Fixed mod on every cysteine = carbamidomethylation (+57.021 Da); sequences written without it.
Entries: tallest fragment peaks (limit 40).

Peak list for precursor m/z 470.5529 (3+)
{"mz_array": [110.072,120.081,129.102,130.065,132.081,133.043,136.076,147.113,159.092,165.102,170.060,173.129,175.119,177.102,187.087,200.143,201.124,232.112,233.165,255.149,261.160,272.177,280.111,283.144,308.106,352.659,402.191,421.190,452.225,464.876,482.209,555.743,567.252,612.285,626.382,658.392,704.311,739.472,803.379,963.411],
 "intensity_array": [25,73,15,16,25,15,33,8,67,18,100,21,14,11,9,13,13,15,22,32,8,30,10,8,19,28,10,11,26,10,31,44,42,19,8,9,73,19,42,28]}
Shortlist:
1) WLFCVHDNYR: 99%
Mods: only the fixed ones | Formula: C65H88N18O16S | Explained intensity: 67% | Bonds covered: 8 of 9 | Protein match: High affinity cGMP-specific 3',5'-cyclic phosphodiesterase 9A (PDE9A, O76083) | Location: 298-307
Peaks accounted for:
H immonium: 110.072
F immonium: 120.081
C(cam) immonium: 133.043
Y immonium: 136.076
W immonium: 159.092
y1: 175.119
int(LF-CO): 233.165
int(LF): 261.160
a2: 272.177
int(FC-CO): 280.111
int(FC): 308.106
y5²⁺: 352.659
y6²⁺: 402.191
int(LFC): 421.190
y3: 452.225
p-NH3³⁺: 464.876
y7²⁺: 482.209
y8²⁺: 555.743
y4: 567.252
y9²⁺: 612.285
y5: 704.311
y6: 803.379
y7: 963.411

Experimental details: The sample was prepared from Homo sapiens. Conditions of this sample: material: prostate tissue, FFPE radical prostatectomy; extract: whole cell protein extract, FASP digest; method: super-SILAC spike-in, SAX fractionation, Q Exactive. The proteins underwent trypsin digestion. These are HCD spectra.